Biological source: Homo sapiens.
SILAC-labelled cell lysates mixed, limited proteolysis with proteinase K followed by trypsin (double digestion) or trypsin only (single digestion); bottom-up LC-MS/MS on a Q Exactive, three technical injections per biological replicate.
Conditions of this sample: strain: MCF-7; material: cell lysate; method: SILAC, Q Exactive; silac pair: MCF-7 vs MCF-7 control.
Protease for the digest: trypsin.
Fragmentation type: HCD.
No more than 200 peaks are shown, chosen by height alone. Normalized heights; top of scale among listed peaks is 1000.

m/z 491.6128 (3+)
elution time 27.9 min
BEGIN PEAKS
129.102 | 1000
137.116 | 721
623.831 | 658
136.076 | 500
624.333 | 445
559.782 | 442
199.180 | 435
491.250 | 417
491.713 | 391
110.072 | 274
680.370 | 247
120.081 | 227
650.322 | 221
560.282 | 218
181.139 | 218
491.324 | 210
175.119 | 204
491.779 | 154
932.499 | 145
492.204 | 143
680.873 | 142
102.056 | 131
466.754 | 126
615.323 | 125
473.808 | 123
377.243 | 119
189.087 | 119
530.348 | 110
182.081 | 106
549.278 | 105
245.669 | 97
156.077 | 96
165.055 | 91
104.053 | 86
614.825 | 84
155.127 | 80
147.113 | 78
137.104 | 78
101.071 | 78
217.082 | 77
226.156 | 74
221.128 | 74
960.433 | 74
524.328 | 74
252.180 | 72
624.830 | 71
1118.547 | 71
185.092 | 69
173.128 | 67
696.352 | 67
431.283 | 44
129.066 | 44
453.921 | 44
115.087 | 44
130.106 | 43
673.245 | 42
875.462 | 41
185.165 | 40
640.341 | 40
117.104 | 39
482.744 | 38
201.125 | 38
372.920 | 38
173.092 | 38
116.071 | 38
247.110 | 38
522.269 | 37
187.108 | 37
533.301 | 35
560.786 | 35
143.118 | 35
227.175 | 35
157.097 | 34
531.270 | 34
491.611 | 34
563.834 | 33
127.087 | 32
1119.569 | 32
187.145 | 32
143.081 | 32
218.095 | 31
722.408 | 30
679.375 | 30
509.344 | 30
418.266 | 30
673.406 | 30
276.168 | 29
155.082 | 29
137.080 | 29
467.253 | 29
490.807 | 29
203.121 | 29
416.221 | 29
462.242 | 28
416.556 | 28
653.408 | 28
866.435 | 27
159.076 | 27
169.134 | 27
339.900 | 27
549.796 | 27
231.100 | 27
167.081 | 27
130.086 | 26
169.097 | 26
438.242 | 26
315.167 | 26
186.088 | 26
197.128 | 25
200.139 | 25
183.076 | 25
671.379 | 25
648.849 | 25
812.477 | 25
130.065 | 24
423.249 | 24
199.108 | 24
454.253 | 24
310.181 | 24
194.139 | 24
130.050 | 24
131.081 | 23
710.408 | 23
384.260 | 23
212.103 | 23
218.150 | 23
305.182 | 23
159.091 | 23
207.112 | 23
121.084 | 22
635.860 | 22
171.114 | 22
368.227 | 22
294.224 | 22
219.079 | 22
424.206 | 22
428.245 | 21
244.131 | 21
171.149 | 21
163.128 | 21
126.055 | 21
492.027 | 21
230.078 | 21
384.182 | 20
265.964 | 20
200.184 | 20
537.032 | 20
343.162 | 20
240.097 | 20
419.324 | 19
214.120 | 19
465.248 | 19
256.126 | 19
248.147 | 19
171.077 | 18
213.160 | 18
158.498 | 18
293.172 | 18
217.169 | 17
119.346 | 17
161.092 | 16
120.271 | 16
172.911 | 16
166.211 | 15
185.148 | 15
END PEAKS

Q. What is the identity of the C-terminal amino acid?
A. Arginine, symbol R.

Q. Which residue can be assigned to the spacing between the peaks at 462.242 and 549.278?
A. For a gap of 87.036, the match is serine (S), with residue mass 87.032.

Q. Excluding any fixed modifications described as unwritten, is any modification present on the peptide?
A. No.

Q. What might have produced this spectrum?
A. LLKGEGPKTSWTR
ID confidence: 99%
Alternatives: none found

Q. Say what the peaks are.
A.
m/z 102.06: imm(E)
m/z 159.09: imm(W)
m/z 169.13: b3-H2O++
m/z 175.12: y1+
m/z 199.18: a2+
m/z 200.18: a2+ 13C
m/z 227.18: b2+
m/z 276.17: y2+
m/z 315.17: int KGE
m/z 416.22: y11+++
m/z 416.56: y11+++ 13C
m/z 438.24: y7++
m/z 462.24: y3+
m/z 466.75: y8++
m/z 467.25: y8++ 13C
m/z 491.61: precursor+++
m/z 522.27: y9-H2O++
m/z 531.27: y9++
m/z 549.28: y4+
m/z 559.78: y10++
m/z 560.28: y10++ 13C
m/z 560.79: y10++ 13C2
m/z 614.83: y11-H2O++
m/z 615.32: y11-NH3++
m/z 623.83: y11++
m/z 624.33: y11++ 13C
m/z 624.83: y11++ 13C2
m/z 650.32: y5+
m/z 671.38: y12-H2O++
m/z 680.37: y12++
m/z 680.87: y12++ 13C
m/z 875.46: y7+
m/z 932.50: y8+
m/z 1118.55: y10+